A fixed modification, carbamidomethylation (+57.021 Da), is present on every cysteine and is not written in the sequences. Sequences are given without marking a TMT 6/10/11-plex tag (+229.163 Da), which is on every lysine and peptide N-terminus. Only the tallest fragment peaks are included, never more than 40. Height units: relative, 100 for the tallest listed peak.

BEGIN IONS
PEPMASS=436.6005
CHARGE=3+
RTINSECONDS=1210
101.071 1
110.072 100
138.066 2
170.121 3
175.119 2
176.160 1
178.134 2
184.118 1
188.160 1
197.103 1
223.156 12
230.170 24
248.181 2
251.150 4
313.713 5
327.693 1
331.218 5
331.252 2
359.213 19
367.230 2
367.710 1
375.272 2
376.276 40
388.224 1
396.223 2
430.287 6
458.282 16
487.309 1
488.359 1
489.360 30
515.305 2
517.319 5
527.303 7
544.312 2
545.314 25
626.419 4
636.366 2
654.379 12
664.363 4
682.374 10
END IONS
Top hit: EVSHHIK (99%)
Chemical formula: C53[13C]8H100N14[15N]2O15
Monoisotopic mass: 1306.7763 Da
Error: +2.6 ppm
Bonds covered: 6 of 6
Measured neutral mass: 1306.780 Da
Ions assigned: 110.072 imm H; 223.156 HI-CO internal; 230.170 intact tag; 251.150 HI internal; 313.713 y3(2+); 331.218 a1; 359.213 b1; 376.276 y1; 430.287 a2; 458.282 b2; 489.360 y2; 517.319 a3; 527.303 b3-H2O; 545.314 b3; 626.419 y3; 654.379 a4; 664.363 b4-H2O; 682.374 b4

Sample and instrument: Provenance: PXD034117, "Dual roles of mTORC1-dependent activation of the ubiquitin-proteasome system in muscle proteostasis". Source species: Mus musculus. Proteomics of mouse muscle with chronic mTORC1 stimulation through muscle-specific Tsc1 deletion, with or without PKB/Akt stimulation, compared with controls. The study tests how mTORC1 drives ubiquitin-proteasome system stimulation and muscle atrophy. Sample details: material: skeletal muscle. Proteolysis was carried out with trypsin. Mass spectrometer: Q Exactive HF.